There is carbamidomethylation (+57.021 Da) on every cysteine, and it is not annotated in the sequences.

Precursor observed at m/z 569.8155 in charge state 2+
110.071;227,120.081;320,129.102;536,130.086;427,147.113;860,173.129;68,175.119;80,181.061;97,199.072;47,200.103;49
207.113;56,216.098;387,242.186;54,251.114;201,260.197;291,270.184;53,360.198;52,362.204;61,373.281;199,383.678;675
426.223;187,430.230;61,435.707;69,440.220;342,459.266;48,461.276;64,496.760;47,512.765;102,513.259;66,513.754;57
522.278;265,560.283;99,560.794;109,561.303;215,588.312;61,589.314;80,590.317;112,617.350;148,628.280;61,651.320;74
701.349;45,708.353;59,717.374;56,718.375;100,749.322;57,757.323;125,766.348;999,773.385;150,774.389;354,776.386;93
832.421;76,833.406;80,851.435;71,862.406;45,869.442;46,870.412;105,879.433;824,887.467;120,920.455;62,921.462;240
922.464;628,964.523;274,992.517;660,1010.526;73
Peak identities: 147.113: y1 | 260.197: y2 | 373.281: y3 | 617.350: y5 | 869.442: y7 | 522.278: b4 | 651.320: b5 | 766.348: b6 | 383.678: b6²⁺ | 879.433: b7 | 440.220: b7²⁺ | 992.517: b8 | 496.760: b8²⁺ | 129.102: y1-H2O | 130.086: y1-NH3 | 242.186: y2-H2O | 749.322: b6-NH3 | 862.406: b7-NH3 | 851.435: a7 | 964.523: a8 | 561.303: precursor-NH3²⁺ | 110.071: imm. H
Sequence: RLHDEDLLK
Match probability: 99%
PTMs: none
Formula: C49H83N15O16
Theoretical neutral mass: 1137.6142 Da
Mass error: +2.0 ppm
Share of listed intensity explained: 59%
Likely also present: SQFGQEVNAR, 2+, precursor 568.28. Ions: 175.119: y1 | 216.098: b2 | 360.198: y3 | 459.266: y4 | 588.312: y5 | 773.385: y7 | 920.455: y8

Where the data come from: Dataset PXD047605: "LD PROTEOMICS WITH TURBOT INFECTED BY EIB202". The sample derives from Scophthalmus maximus. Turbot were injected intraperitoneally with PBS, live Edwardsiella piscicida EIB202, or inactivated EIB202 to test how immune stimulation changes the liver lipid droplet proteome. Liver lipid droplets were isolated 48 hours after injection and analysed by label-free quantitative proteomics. The sample: material: liver lipid droplets; time: 48 hours post-injection; treatment: PBS injection (control). Protease used: trypsin. Measured on Q Exactive HF (HCD).